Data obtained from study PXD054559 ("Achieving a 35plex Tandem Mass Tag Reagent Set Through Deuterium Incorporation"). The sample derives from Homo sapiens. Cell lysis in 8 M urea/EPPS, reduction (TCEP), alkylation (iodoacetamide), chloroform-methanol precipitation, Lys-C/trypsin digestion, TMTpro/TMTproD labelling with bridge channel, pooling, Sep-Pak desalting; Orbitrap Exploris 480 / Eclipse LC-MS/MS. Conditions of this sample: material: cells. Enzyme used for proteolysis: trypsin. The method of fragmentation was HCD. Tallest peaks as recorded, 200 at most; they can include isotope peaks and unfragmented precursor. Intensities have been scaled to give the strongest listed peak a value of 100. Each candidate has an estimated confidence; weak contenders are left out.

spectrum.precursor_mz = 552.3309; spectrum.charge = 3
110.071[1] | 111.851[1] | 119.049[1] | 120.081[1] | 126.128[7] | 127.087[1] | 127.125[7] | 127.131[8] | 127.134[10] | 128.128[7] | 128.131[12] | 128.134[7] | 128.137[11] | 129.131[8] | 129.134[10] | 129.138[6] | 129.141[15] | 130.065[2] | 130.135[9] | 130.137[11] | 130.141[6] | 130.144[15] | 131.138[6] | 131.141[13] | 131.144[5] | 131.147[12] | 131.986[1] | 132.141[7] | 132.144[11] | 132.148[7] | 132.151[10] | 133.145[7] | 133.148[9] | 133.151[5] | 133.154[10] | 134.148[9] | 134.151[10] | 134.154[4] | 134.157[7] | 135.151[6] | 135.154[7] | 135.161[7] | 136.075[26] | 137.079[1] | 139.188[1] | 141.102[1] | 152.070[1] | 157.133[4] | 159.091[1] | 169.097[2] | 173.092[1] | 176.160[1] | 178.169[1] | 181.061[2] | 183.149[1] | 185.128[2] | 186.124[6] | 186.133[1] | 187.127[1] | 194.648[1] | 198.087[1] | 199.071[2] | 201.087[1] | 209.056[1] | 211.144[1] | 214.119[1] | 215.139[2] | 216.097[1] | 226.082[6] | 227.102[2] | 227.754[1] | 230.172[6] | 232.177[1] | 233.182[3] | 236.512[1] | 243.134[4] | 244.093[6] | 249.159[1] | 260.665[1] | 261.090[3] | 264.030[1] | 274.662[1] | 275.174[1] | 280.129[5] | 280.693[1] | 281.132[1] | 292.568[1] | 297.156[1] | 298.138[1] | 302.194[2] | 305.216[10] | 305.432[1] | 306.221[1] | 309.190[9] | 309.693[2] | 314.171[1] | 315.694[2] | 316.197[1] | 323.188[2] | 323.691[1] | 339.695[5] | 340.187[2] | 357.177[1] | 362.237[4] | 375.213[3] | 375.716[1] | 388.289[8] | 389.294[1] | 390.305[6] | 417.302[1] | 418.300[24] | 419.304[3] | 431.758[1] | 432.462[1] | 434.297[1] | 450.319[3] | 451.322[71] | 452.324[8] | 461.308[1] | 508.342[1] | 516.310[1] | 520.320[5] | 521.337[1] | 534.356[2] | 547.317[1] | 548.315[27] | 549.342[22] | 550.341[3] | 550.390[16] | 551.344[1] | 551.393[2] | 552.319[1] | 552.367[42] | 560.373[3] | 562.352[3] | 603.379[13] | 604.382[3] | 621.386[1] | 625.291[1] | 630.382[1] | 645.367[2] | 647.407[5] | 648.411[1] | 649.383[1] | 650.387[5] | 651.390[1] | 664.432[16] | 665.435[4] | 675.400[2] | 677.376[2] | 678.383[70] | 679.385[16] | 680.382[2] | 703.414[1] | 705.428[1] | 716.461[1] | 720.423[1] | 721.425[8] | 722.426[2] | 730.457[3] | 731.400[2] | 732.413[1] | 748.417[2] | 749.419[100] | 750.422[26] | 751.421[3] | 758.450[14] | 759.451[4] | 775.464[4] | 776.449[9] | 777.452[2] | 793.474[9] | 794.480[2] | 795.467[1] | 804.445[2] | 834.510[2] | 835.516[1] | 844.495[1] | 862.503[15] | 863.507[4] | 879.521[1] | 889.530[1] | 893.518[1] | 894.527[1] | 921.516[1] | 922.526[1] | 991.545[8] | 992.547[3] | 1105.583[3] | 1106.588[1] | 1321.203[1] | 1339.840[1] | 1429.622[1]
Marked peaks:
451.322 y1
550.390 y2
664.432 y3
793.474 y4
418.300 b1
549.342 b2
678.383 b3
749.419 b4
862.503 b5
991.545 b6
1105.583 b7
434.297 y1-NH3
647.407 y3-NH3
775.464 y4-H2O
776.449 y4-NH3
889.530 y5-NH3
844.495 b5-H2O
390.305 a1
650.387 a3
721.425 a4
834.510 a5
157.133 internal AI-CO
173.092 internal EA-CO
185.128 internal AI
186.124 internal NV-CO
201.087 internal EA
214.119 internal NV
215.139 internal IE-CO
216.097 internal EN-CO
226.082 internal EN-H2O
243.134 internal IE
244.093 internal EN
261.090 internal ME
314.171 internal EAI
357.177 internal IEN
305.216 intact tag
126.128 tag reporter
127.125 tag reporter
127.131 tag reporter
127.134 tag reporter
128.128 tag reporter
128.131 tag reporter
128.134 tag reporter
128.137 tag reporter
129.131 tag reporter
129.134 tag reporter
129.138 tag reporter
129.141 tag reporter
130.135 tag reporter
130.137 tag reporter
130.141 tag reporter
130.144 tag reporter
131.138 tag reporter
131.141 tag reporter
131.144 tag reporter
131.147 tag reporter
132.141 tag reporter
132.144 tag reporter
132.148 tag reporter
132.151 tag reporter
133.145 tag reporter
133.148 tag reporter
133.151 tag reporter
133.154 tag reporter
134.148 tag reporter
134.151 tag reporter
134.154 tag reporter
134.157 tag reporter
135.151 tag reporter
135.154 tag reporter
135.161 tag reporter
186.133 internal AI 13C
187.127 internal NV-CO 13C
306.221 intact tag 13C
419.304 b1 13C
452.324 y1 13C
550.341 b2 13C
551.344 b2 13C2
551.393 y2 13C
648.411 y3-NH3 13C
651.390 a3 13C
665.435 y3 13C
679.385 b3 13C
722.426 a4 13C
750.422 b4 13C
751.421 b4 13C2
777.452 y4-NH3 13C
794.480 y4 13C
835.516 a5 13C
863.507 b5 13C
992.547 b6 13C
1106.588 b7 13C
Suggested sequence: (tmtpro)-IMEAIENVK(tmtpro) 0.99
Molecular formula: C61[13C]14H129N13[15N]4O21S
Calculated monoisotopic mass: 1653.9621 Da
Matched intensity: 75%
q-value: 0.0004
Protein match: Pseudouridylate synthase PUS7L (PUS7L, Q9H0K6)
Location: 413-421
Organism: Homo sapiens